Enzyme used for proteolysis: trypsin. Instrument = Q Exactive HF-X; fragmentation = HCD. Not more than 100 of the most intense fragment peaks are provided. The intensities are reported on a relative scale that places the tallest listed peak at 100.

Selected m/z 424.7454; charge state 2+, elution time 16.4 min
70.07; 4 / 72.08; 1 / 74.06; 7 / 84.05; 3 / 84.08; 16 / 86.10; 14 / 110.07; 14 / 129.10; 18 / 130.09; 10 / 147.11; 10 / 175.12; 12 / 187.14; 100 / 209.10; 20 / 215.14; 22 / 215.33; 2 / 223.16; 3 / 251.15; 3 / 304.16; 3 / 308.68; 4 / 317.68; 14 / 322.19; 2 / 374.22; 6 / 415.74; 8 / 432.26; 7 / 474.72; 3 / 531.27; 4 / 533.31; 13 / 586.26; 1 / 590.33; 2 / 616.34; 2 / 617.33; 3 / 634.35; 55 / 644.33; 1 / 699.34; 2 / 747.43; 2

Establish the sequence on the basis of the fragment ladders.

The precursor ion at m/z 424.7454 carries charge 2+, so its neutral mass is 847.476 Da.

y series, reading in from the C-terminus, initial value water plus a proton (19.018):
y1 175.12: +156.10 = R
y2 304.16: +129.04 = E
y3 432.26: +128.10 = K
y4 533.31: +101.05 = T
y5 634.35: +101.04 = T
y6 747.43: +113.08 = L/I
What remains between the final y ion and the whole peptide (MH+)? 101.05 = T

For the matched peptide, TLTTKER, the calculated mass is 847.476 Da. The steps do not tell L from I, so the letters chosen there are not shown by the ladders.

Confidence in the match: almost certain
Annotated peaks: y1 at 175.12 | y2 at 304.16 | y3 at 432.26 | y4 at 533.31 | y5 at 634.35 | y5²⁺ at 317.68 | y6 at 747.43 | y6²⁺ at 374.22 | b2 at 215.14 | y5-H2O at 616.34 | y5-H2O²⁺ at 308.68 | a1 at 74.06 | a2 at 187.14 | precursor-H2O²⁺ at 415.74 | imm. E-H2O at 84.05 | imm. K-NH3 at 84.08 | imm. L/I at 86.10